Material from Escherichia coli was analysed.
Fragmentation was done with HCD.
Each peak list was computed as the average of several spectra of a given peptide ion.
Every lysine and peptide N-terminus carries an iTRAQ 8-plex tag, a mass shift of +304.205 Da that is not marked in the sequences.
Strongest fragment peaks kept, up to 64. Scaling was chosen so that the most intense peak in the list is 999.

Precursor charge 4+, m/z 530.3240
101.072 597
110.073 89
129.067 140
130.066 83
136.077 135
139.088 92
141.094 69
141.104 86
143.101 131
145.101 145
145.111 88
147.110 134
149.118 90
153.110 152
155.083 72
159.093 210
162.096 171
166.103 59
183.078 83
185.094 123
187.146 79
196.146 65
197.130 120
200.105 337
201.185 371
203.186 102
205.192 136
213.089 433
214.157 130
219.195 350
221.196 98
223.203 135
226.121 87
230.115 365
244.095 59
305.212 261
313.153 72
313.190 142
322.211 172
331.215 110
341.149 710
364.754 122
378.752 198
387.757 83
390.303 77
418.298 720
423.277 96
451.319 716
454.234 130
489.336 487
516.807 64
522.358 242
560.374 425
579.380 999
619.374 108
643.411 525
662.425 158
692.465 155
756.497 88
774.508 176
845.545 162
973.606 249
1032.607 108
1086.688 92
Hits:
  LAATIAQLPDQIGAK	very strong, 99%
PTMs: only the fixed ones
Theoretical neutral mass: 2117.2670 Da
Cleavages seen: 11 of 14
Source protein: Ribose import binding protein RbsB (rbsB, P02925)
Protein positions: 254-268
Organism: Escherichia coli
Assignments: 451.319 = y1, 522.358 = y2, 579.380 = y3, 692.465 = y4, 1032.607 = y7, 516.807 = y7^2+, 418.298 = b1, 489.336 = b2, 560.374 = b3, 774.508 = b5, 845.545 = b6, 973.606 = b7, 1086.688 = b8, 643.411 = b4-H2O, 756.497 = b5-H2O, 390.303 = a1, 313.190 = internal IAQ, 341.149 = internal PDQ, 454.234 = internal QLPD, 101.072 = Q immonium, 305.212 = intact tag